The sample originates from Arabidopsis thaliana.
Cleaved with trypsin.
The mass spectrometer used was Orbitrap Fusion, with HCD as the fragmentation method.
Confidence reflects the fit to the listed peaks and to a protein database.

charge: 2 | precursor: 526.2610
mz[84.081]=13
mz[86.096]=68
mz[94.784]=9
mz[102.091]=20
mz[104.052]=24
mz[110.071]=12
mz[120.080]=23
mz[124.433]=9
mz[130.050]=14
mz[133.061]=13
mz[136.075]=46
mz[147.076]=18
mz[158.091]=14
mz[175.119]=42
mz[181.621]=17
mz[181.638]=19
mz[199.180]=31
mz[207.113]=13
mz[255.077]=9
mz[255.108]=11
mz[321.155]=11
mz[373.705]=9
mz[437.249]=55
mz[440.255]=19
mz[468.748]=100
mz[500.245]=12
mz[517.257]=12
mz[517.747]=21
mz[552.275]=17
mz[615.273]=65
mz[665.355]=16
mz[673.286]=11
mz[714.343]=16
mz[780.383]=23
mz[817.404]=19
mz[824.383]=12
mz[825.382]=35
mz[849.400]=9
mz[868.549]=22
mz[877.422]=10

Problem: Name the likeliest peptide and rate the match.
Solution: DRDLDVYR
Reliability: 0.99

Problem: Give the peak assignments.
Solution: 86.10 -> imm L/I, 136.08 -> imm Y, 158.09 -> y1-NH3, 175.12 -> y1, 255.11 -> b2-NH3, 321.16 -> y2-NH3, 437.25 -> y3, 468.75 -> y7(2+), 500.25 -> b4, 517.26 -> precursor-H2O(2+), 517.75 -> precursor-NH3(2+), 552.28 -> y4, 615.27 -> b5, 665.36 -> y5, 714.34 -> b6, 780.38 -> y6